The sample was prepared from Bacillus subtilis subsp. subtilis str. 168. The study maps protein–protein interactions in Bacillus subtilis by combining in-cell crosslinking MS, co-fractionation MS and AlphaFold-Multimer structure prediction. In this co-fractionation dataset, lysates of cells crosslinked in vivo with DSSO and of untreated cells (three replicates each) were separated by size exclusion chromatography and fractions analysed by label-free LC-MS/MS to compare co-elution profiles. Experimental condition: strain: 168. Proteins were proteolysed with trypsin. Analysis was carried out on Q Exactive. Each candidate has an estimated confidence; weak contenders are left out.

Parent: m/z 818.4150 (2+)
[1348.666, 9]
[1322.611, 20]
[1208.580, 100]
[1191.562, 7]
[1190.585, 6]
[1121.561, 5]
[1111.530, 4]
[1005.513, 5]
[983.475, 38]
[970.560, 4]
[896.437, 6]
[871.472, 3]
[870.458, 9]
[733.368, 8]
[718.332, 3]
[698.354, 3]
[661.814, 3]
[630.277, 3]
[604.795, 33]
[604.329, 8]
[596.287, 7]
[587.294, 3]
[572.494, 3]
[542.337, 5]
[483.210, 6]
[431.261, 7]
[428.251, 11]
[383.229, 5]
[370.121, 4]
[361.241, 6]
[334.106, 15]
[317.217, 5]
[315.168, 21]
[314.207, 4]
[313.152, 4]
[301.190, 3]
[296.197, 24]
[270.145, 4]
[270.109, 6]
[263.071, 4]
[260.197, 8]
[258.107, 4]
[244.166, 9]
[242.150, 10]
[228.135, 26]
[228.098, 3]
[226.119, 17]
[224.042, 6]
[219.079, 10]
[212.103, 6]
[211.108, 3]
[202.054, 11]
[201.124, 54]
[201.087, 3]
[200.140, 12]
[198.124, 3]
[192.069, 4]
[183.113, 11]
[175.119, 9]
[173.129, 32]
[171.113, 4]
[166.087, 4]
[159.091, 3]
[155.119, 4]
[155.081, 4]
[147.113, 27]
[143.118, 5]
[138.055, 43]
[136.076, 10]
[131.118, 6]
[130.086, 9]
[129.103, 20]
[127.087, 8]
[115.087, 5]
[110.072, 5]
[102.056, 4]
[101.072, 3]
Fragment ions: 147.11 y1, 260.20 y2, 361.24 y3, 604.33 y5, 733.37 y6, 896.44 y7, 983.48 y8, 1111.53 y9, 1208.58 y10, 604.80 y10 2+, 661.81 y11 2+, 201.12 b2, 314.21 b3, 428.25 b4, 129.10 y1-H2O, 130.09 y1-NH3, 1191.56 y10-NH3, 183.11 b2-H2O, 296.20 b3-H2O, 173.13 a2, 198.12 int(PQ-CO), 200.14 int(IN-CO), 212.10 int(NP), 226.12 int(PQ), 228.14 int(IN), 313.15 int(PQS), 315.17 int(SIN), 101.07 imm(Q), 102.06 imm(E), 136.08 imm(Y)
Call: ISINPQSYENETLK - 99%
Molecular formula: C71H114N18O26
Calculated monoisotopic mass: 1634.8152 Da
Precursor mass error: +0.2 ppm
Intensity explained: 63%
Cleavages seen: 11 of 13
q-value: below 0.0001
Protein match: Oxygen-independent coproporphyrinogen-III oxidase-like protein HemZ (hemZ, Q796V8)
Organism: Bacillus subtilis
Observed mass: 1634.815 Da
Residues whose order the peaks leave open: I1-S2, N10-E11